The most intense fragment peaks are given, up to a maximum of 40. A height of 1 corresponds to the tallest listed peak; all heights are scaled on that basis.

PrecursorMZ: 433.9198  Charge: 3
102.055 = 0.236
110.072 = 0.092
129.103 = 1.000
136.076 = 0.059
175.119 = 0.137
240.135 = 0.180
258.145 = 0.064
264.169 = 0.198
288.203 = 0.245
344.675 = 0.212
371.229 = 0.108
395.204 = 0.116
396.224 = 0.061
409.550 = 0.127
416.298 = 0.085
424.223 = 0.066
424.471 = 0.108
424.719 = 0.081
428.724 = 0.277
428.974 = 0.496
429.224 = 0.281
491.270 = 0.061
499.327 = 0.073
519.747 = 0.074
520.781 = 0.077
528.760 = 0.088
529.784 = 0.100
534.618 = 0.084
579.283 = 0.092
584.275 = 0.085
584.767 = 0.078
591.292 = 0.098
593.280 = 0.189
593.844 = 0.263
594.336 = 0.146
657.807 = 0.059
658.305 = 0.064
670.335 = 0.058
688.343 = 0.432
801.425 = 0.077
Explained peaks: [(591.29, "y5"), (688.34, "y6 +P"), (344.68, "y6²⁺"), (801.43, "y7 +L"), (529.78, "y9²⁺ +EK"), (593.84, "y10²⁺ +K"), (396.22, "y10³⁺"), (371.23, "b3 +IKE"), (499.33, "b4 +K"), (129.10, "y1-H2O"), (670.34, "y6-H2O"), (520.78, "y9-H2O²⁺"), (102.06, "immonium E"), (110.07, "immonium H"), (136.08, "immonium Y")]
Best candidate: IKEKLPGYHSK
P(correct): 0.99
Modified residues: none
Calculated monoisotopic mass: 1298.7347 Da
Precursor neutral mass: 1298.738 Da
Residues the ladder does not order: G7-K11

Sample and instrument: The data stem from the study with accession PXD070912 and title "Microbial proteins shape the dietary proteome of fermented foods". Conditions of this sample: material: tempeh; extract: SDS lysate, S-Trap tryptic peptides. Proteins were cut into peptides with trypsin. These are HCD spectra acquired on Orbitrap Exploris 480.